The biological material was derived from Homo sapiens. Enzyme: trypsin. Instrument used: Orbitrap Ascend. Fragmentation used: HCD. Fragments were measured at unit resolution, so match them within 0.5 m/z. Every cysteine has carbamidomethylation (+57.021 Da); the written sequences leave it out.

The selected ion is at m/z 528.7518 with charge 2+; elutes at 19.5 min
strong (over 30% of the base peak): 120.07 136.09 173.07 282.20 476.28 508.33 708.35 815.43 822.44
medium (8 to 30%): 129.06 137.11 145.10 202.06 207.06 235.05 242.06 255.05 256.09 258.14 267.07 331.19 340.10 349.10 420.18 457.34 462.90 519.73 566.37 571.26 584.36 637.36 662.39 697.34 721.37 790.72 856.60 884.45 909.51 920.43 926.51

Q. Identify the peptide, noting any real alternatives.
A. FSNAEPEPR[Label:13C(6)15N(4)] - firm

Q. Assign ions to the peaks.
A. y2 = 282.20; y4 = 508.33; y5 = 637.36; y6 = 708.35; y7 = 822.44; y8 = 909.51; b2 = 235.05; b3 = 349.10; b4 = 420.18; b3-H2O = 331.19; a2 = 207.06; precursor-H2O++ = 519.73

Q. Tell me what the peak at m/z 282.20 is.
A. m/z 282.20 is y2: the last 2 residues (PR), charge 1+.

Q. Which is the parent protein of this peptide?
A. Septin-8 (SEPTIN8, Q92599), residues 9 to 17.